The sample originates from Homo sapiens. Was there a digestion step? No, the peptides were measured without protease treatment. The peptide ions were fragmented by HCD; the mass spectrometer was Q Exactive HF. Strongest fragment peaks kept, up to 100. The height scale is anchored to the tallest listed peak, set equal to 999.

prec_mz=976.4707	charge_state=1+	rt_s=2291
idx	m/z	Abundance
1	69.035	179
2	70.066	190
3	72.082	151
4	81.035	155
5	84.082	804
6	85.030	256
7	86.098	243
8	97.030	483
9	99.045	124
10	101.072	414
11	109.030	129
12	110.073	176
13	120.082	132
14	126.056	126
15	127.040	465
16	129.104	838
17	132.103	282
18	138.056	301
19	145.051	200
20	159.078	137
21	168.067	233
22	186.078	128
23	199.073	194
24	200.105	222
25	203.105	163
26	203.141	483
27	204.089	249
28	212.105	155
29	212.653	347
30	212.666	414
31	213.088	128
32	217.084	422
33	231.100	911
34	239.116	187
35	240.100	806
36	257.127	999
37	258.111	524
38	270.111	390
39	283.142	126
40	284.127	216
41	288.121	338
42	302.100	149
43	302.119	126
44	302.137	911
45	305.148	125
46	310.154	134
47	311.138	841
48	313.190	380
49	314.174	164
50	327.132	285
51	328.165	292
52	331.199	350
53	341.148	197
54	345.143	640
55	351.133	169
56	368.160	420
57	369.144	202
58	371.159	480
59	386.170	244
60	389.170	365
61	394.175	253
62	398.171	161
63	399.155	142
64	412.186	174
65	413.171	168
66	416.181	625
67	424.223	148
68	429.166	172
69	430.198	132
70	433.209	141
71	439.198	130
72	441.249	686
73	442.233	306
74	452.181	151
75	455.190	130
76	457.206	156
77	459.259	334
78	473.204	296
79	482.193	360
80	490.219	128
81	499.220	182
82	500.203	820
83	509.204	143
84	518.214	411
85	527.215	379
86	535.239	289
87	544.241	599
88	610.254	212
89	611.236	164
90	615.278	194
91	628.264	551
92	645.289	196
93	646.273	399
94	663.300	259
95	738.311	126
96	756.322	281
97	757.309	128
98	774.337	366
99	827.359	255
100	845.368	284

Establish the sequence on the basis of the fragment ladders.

A neutral mass of 975.463 Da follows from the precursor at m/z 976.4707 with charge 1+.

Start at 19.018 (water plus a proton) and follow the y series from the C-terminus:
y1 132.103: +113.085 = L/I
y2 203.141: +71.038 = A
y3 331.199: +128.058 = Q
y4 459.259: +128.060 = Q
The last y ion falls 517.21 short of MH+, which corresponds to residues left unassigned

For the b series, read from the N-terminus and start from a proton (1.007):
b2 231.100: +230.093 = tentatively E + T, or M + V, order unknown
b3 302.137: +71.037 = A
b4 389.170: +87.033 = S
b5 518.214: +129.044 = E
b6 646.273: +128.059 = Q
b7 774.337: +128.064 = Q
b8 845.368: +71.031 = A
Interval from the last b ion to the full peptide (MH+ less H2O): 113.09 = L/I

Together the steps give [gap 230.093]ASEQQAL, with each open stretch written as its mass. L is written for L/I.

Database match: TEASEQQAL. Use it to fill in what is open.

230.093 = TE (calculated 230.090)
Total: 975.451 Da calculated, 975.463 Da from the precursor.

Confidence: almost certain
Annotation: immonium L/I (86.10), immonium Q (101.07), y1 (132.10), a2 (203.11), y2 (203.14), b2 (231.10), EAS-H2O internal (270.11), EAS internal (288.12), b3 (302.14), y3-H2O (313.19), SEQ-H2O internal (327.13), QQA internal (328.17), y3 (331.20), SEQ internal (345.14), EQQ-H2O internal (368.16), b4-H2O (371.16), EQQ internal (386.17), b4 (389.17), ASEQ internal (416.18), y4-H2O (441.25), y4-NH3 (442.23), EQQA internal (457.21), y4 (459.26), SEQQ internal (473.20), a5 (490.22), b5-H2O (500.20), b5 (518.21), b6-H2O (628.26), b6 (646.27), b7-H2O (756.32), b7-NH3 (757.31), b7 (774.34), b8-H2O (827.36), b8 (845.37)